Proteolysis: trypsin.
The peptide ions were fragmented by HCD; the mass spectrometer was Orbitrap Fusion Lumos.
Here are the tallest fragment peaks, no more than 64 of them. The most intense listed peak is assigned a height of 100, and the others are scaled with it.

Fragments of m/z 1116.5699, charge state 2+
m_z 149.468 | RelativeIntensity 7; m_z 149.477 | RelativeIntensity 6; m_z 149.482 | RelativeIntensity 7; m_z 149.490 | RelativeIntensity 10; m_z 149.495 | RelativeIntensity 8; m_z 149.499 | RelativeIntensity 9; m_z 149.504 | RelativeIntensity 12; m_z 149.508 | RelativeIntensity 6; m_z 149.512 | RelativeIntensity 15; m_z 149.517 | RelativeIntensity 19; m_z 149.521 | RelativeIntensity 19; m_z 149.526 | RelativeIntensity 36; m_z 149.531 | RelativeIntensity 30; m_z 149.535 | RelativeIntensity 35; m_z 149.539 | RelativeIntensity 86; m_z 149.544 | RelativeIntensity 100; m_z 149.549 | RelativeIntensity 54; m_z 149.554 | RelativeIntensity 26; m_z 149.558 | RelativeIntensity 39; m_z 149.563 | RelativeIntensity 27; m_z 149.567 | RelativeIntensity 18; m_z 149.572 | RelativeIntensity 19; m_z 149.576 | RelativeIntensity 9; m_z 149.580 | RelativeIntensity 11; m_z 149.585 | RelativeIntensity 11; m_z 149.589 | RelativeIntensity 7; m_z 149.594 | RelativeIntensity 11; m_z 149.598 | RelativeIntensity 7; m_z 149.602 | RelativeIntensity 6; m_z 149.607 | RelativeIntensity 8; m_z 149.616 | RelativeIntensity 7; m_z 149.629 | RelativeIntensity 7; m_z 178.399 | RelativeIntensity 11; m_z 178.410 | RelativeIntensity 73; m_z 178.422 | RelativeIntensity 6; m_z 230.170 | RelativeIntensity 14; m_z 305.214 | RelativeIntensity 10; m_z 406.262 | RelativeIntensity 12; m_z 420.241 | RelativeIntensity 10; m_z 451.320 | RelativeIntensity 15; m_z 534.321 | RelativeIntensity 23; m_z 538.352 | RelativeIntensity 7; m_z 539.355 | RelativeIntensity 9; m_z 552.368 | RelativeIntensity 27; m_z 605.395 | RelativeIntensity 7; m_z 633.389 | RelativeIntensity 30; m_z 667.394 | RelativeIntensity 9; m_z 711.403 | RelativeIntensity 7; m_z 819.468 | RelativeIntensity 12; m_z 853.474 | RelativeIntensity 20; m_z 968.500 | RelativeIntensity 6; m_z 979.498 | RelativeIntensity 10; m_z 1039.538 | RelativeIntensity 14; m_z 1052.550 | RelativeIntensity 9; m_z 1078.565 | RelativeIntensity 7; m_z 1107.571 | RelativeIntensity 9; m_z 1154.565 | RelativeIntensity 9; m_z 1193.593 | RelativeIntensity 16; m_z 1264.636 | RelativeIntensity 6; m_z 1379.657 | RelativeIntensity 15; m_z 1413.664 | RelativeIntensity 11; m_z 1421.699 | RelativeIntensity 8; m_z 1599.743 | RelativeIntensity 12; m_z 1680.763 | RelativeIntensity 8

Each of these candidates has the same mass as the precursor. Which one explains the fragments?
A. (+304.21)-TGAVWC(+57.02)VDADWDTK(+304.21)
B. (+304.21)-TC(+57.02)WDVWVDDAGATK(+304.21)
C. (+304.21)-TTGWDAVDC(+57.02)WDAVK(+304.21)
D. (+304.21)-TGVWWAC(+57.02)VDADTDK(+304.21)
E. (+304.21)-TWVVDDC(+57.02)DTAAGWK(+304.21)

(+304.21)-TGAVWC(+57.02)VDADWDTK(+304.21), option A. Ion matches (b and y): 19 for A, 4 for B, 2 for C, 7 for D and 3 for E.

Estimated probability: 99%
Peak labels:
305.214 whole tag
406.262 b1
451.320 y1
534.321 b3
552.368 y2
605.395 a4
633.389 b4
667.394 y3
819.468 b5
853.474 y4
968.500 y5
979.498 b6
1039.538 y6
1078.565 b7
1107.571 precursor-H2O++
1154.565 y7
1193.593 b8
1264.636 b9
1379.657 b10
1413.664 y9
1599.743 y10
1680.763 b12